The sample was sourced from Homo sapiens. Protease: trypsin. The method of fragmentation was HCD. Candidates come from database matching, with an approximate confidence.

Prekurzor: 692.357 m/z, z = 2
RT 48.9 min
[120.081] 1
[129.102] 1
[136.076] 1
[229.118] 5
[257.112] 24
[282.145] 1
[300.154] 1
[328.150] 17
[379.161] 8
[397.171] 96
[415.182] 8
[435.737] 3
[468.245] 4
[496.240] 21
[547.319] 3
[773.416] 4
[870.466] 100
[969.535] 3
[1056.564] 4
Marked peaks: 870.466: y8, 397.171: b4-H2O, 496.240: b5-H2O, 328.150: b3, 415.182: b4, 773.416: y7, 1056.564: y10, 547.319: y5, 969.535: y9, 435.737: y8 2+, 300.154: a3
What it could be:
* (+42.01)-DLGSVPPELTASR	90%
Molecular formula: C59H98N16O22; Intensity explained: 85%; Bond coverage: 5 of 12; Observed mass: 1382.699 Da